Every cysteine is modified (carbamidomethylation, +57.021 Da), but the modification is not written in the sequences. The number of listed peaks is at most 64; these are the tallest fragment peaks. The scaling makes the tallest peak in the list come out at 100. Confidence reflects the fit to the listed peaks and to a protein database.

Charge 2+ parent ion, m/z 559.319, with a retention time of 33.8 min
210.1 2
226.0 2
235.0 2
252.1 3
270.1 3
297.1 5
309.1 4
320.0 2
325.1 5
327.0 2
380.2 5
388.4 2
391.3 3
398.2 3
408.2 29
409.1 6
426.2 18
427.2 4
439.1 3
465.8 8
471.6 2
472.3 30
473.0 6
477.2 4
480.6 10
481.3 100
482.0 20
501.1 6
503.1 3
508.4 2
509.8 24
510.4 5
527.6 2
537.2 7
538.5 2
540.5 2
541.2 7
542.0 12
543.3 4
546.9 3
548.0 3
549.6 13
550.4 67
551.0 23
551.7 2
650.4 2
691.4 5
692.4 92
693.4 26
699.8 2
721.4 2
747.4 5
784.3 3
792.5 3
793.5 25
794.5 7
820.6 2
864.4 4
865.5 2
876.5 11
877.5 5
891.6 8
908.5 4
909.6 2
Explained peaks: y2 +GK(+6) 210.1, y3 +V 309.1, y5 +AQ 508.4, y7 +PS 692.4, y8 +T 793.5, y9 +A 864.4, y10++ +P 481.3, y11++ +G 509.8, b4 325.1, b5 +T 426.2, b10 908.5, y10-H2O++ 472.3, b5-H2O 408.2, b9-NH3 792.5, a4 297.1, a5 398.2, precursor-H2O++ 550.4, b5-H2O iso1 409.1, b5 iso1 427.2, y7 iso1 693.4, y8 iso1 794.5, y9 iso1 865.5, b10 iso1 909.6
Candidates:
1) VGPATPSAQVGK(+6) (confidence 0.98)
Mods: a heavy SILAC label on K12; Calculated mass: 1116.6235 Da; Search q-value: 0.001; Residues whose order the peaks leave open: P6-S7, A8-Q9, G11-K12

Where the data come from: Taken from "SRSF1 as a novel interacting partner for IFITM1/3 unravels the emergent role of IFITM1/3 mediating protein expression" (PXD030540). This one is from Homo sapiens. The study looks for protein interaction partners of IFITM1 in SiHa cervical cancer cells, to explain how IFITM1/3 support interferon gamma induced synthesis of proteins such as HLA-B. SBP-tagged IFITM1 or empty SBP vector was expressed in SILAC light or heavy labelled cells, and streptavidin pull-downs at 24 h and 48 h after transfection were mixed and analysed by LC-MS/MS. The sample: strain: SiHa; material: cell lysate streptavidin pull-down eluate; time: 48 h after transfection; extract: streptavidin affinity purification; silac mix: SBP-IFITM1 pull-down vs SBP-empty vector pull-down. Enzyme: trypsin. Which instrument and fragmentation? LTQ Orbitrap Elite and CID. Low-resolution MS/MS; allow 0.5 m/z on fragment masses.